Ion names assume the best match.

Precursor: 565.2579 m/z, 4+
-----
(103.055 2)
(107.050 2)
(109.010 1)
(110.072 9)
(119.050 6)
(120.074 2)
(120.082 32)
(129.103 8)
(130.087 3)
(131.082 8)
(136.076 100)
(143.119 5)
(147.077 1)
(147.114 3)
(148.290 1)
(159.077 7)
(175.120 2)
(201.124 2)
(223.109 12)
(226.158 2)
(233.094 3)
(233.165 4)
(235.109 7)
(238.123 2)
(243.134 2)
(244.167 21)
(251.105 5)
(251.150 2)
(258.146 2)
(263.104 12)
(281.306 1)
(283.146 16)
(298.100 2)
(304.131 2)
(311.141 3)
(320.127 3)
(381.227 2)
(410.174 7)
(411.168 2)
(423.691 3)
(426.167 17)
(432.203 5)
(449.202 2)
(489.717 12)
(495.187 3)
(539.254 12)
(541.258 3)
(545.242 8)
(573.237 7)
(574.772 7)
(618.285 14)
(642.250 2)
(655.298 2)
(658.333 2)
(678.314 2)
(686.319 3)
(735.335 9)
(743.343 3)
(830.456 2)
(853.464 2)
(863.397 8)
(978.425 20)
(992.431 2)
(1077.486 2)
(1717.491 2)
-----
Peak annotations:
147.11: y1
244.17: y2
381.23: y3
541.26: y4
678.31: y5
735.34: y6
863.40: y7
432.20: y7 2+
978.43: y8
489.72: y8 2+
1077.49: y9
539.25: y9 2+
574.77: y10 2+
618.29: y11 2+
743.34: y13 2+
311.14: b2
426.17: b3
573.24: b4
686.32: b5
129.10: y1-H2O
130.09: y1-NH3
226.16: y2-H2O
423.69: y7-NH3 2+
283.15: a2
545.24: a4
131.08: int SA-CO
159.08: int SA
201.12: int LS
223.11: int SY-CO
233.09: int SY-H2O
235.11: int FD-CO
251.11: int SY
258.15: int SAV
263.10: int FD
298.10: int HC(cam)
410.17: int FDF
110.07: Imm-H
120.08: Imm-F
136.08: Imm-Y
What it could be: {"YFDFLSSYSAVN(deam)QGHC(cam)HPK": "very high"}
Error: +5.6 ppm
Protein match: Ornithine aminotransferase, mitochondrial (OAT, P04181)
Precursor neutral mass: 2257.002 Da
Residues whose order the peaks leave open: Y1-F2, S7-Y8

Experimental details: Material from Homo sapiens was analysed. Recorded for this sample: material: cell line. The protein sample was treated with trypsin for digestion. Fragmentation: HCD.